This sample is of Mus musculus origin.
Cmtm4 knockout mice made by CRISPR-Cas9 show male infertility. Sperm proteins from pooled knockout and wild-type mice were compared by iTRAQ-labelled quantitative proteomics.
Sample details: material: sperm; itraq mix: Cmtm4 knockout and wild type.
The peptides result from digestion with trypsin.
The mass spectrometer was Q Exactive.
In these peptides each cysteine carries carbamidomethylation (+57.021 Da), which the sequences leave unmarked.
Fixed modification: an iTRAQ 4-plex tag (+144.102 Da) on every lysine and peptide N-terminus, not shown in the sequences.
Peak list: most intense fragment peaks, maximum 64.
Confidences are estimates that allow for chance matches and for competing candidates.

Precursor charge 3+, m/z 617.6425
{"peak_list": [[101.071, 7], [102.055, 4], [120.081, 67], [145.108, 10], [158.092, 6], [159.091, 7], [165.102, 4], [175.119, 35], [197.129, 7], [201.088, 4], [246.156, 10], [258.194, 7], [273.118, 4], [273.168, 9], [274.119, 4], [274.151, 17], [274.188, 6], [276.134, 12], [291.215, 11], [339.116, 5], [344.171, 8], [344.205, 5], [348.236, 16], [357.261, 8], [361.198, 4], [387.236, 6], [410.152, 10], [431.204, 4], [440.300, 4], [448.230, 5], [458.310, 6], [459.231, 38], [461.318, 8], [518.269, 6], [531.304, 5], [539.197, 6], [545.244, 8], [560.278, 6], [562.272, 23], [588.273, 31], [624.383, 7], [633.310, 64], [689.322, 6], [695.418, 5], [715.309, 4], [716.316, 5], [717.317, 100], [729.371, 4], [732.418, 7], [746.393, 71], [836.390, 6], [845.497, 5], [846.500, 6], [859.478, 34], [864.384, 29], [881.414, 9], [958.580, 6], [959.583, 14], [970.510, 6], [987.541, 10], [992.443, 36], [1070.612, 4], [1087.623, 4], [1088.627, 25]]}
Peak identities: [(175.119, "y1"), (361.198, "y2"), (448.230, "y3"), (562.272, "y4"), (633.310, "y5"), (746.393, "y6"), (859.478, "y7"), (987.541, "y8"), (273.168, "b1"), (344.205, "b2"), (459.231, "b3"), (588.273, "b4"), (717.317, "b5"), (864.384, "b6"), (992.443, "b7"), (158.092, "y1-NH3"), (344.171, "y2-NH3"), (431.204, "y3-NH3"), (545.244, "y4-NH3"), (729.371, "y6-NH3"), (970.510, "y8-NH3"), (560.278, "a4"), (689.322, "a5"), (836.390, "a6"), (273.118, "int(ANS)"), (274.119, "int(SW)"), (276.134, "int(FQ)"), (101.071, "imm(Q)"), (102.055, "imm(E)"), (120.081, "imm(F)"), (159.091, "imm(W)"), (145.108, "tag ion")]
What it could be:
1. QADEEFQILANSWR	0.99
Elemental formula: C79[13C]3H123N22[15N]O26
Theoretical neutral mass: 1849.9081 Da
Bond coverage: 13 of 13
From protein: Dolichyl-diphosphooligosaccharide--protein glycosyltransferase subunit MAGT1 (Magt1, Q9CQY5)
Protein positions: 92-105
Species: Mus musculus
Precursor neutral mass: 1849.906 Da
Order not shown by the fragments: none